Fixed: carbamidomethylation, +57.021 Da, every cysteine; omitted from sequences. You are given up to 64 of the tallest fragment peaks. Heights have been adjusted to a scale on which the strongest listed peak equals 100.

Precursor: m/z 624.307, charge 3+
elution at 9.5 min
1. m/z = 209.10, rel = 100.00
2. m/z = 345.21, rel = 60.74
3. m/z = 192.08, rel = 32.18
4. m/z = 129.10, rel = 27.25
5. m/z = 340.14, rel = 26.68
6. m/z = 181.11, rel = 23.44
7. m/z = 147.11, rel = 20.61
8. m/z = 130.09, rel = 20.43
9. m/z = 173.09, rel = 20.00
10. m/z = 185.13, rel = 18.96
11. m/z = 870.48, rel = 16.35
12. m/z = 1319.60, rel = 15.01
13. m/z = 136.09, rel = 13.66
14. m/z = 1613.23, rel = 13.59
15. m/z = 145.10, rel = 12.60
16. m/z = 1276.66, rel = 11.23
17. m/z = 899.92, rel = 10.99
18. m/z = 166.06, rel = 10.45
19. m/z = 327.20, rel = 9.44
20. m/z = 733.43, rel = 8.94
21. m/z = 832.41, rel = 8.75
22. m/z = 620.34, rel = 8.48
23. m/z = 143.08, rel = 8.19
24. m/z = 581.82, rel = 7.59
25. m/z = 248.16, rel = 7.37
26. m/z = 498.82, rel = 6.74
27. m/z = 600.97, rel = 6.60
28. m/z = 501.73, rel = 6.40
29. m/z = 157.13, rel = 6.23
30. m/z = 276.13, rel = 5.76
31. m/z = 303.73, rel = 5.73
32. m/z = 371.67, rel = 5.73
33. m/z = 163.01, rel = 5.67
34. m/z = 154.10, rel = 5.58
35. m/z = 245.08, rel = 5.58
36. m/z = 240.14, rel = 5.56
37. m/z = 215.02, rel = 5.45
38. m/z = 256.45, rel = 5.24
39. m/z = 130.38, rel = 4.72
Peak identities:
- 147.11: y1
- 248.16: y2
- 345.21: y3
- 620.34: y5
- 733.43: y6
- 870.48: y7
- 209.10: b2
- 340.14: b3
- 130.09: y1-NH3
- 327.20: y3-H2O
- 181.11: a2
Top candidate: AHMQQNPGHHLFQPTK
How sure: 99%
Competing matches: none close
PTMs: none
Formula: C82H123N27O22S
Calculated monoisotopic mass: 1869.9057 Da
Share of listed intensity explained: 51%
Backbone bonds with an ion: 8 of 15
Order not fixed by the main ion series: A1-H2, Q4-H9, F12-Q13

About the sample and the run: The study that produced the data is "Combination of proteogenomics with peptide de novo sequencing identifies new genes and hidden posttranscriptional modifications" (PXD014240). Biological source: Sordaria macrospora. Experimental condition: strain: R19027 (wild type); genotype: wild type; genome: PRJNA391581; material: mycelium; time: 7 days; medium: BMM liquid medium; method: trypsin digestion, pH 8. Digestion: trypsin.